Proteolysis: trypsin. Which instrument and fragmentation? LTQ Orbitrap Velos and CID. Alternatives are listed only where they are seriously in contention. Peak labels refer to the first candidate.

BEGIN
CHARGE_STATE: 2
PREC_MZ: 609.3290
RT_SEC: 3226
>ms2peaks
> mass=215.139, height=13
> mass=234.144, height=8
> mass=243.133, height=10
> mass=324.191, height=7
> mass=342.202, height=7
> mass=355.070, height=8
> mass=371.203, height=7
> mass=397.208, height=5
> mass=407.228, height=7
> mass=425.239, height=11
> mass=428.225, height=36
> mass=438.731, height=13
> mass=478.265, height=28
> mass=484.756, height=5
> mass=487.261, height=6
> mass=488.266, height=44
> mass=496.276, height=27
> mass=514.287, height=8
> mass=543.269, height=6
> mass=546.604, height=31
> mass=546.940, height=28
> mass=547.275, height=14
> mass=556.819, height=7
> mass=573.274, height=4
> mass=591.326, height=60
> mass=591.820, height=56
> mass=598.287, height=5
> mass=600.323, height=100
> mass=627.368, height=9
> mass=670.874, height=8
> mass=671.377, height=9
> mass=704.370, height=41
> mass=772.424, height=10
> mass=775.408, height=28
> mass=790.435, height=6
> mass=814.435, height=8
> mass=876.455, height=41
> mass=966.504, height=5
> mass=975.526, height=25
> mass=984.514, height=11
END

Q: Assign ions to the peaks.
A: parent-H2O++ (600.32); y9++ (488.27); y8 (876.46); y6 (704.37); y4 (428.23); y7 (775.41); b5-H2O (496.28); y9 (975.53); a2 (215.14); y8++ (438.73); b9 (984.51); b4-H2O (425.24); b2 (243.13); b7-H2O (772.42); b6 (627.37); y2 (234.14); b5 (514.29); b3-H2O (324.19); b3 (342.20); y3 (371.20); b7 (790.44); b9-H2O (966.50); y5-H2O (573.27)

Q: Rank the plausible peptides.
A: EIVTALYGHSK
Match probability: 99%
Could also be: none

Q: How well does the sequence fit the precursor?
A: Expected m/z 609.3299; deviation -1.4 ppm.